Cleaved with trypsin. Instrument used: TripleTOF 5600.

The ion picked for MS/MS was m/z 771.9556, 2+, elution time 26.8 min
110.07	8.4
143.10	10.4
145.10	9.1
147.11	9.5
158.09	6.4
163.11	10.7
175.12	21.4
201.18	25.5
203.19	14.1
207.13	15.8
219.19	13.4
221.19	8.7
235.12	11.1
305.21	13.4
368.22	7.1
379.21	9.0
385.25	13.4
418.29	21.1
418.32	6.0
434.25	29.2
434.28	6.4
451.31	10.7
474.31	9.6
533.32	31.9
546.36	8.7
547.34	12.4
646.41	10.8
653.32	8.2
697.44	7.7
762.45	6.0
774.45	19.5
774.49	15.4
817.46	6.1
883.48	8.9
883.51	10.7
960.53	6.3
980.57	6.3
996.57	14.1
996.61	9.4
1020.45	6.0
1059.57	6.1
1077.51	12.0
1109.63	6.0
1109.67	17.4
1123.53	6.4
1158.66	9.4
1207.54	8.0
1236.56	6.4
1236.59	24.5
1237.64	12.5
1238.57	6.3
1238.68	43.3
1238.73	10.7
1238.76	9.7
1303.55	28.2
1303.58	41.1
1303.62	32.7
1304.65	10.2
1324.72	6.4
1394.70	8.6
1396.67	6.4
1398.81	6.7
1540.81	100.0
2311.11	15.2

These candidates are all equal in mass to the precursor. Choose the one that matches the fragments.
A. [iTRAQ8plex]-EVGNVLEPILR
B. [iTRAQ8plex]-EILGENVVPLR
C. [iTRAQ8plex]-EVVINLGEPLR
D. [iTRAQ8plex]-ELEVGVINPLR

[iTRAQ8plex]-EILGENVVPLR, candidate B. The number of matched b and y ions is 4 for A, 10 for B, 6 for C and 8 for D.

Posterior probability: 0.99
Annotated peaks:
1238.68  b9-NH3
434.25  b1
175.12  y1
1109.67  y10
996.57  y9
385.25  y3
305.21  cleaved tag
547.34  b2
883.51  y8
1158.66  b8
697.44  y6
368.22  y3-NH3
158.09  y1-NH3
960.53  b6